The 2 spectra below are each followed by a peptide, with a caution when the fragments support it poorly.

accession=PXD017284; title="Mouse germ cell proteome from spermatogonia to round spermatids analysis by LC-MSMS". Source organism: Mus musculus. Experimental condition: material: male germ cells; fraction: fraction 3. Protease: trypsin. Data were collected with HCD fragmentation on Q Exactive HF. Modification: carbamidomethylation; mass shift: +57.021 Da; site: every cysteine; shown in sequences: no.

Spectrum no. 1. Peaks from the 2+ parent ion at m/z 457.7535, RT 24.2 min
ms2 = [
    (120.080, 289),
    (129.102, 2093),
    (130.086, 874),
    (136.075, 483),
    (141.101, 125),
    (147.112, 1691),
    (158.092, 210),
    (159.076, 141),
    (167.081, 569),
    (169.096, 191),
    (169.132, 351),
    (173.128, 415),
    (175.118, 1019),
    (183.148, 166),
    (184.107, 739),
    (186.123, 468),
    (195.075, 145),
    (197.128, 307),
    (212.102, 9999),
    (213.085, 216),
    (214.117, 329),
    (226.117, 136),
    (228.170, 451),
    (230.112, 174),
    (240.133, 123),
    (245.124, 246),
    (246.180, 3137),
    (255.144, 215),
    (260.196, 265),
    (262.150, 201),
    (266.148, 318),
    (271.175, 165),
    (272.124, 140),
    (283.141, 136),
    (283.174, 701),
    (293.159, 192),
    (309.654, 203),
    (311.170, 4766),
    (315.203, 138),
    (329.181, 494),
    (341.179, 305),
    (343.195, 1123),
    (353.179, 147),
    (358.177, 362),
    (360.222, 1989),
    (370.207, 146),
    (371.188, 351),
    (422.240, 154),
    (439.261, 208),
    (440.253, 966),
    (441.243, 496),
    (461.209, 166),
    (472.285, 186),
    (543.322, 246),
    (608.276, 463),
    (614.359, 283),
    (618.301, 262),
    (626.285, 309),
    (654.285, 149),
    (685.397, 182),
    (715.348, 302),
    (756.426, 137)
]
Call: SAAIVNSPR
Confidence: 55%
Also possible: ASAADKPVR, probability 20%
More than one peptide fits the precursor and some of the fragments.
Labelled peaks for the leading candidate: 212.102 = b3-H2O+, 343.195 = b4+, 175.118 = y1+, 255.144 = y2-NH3+, 158.092 = y1-NH3+, 685.397 = y6+, 230.112 = b3+, 370.207 = y7-NH3++, 159.076 = b2+, 315.203 = a4+, 756.426 = y7+

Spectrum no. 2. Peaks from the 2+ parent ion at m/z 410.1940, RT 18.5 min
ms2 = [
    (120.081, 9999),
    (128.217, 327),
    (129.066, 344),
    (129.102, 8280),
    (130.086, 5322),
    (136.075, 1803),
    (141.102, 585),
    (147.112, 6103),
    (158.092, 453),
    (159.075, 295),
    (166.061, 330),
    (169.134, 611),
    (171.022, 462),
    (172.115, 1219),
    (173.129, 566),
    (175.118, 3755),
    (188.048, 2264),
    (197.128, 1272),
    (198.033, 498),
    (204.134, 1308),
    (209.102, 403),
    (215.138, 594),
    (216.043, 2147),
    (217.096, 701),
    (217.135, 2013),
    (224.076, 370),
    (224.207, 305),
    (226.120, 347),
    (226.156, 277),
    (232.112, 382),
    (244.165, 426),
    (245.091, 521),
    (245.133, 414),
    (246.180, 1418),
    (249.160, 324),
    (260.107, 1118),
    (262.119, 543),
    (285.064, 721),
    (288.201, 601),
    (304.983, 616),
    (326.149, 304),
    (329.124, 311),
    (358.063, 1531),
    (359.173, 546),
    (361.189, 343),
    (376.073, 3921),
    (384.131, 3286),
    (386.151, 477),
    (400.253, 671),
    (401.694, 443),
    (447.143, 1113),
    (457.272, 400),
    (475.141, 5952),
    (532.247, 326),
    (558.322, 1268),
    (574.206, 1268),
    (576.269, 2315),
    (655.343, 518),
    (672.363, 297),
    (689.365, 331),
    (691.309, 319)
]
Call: KDEENGK
Confidence: 60%
Labelled peaks: 129.102 = y1-H2O+, 147.112 = y1+, 130.086 = y1-NH3+, 576.269 = y5+, 204.134 = y2+, 226.120 = b2-H2O+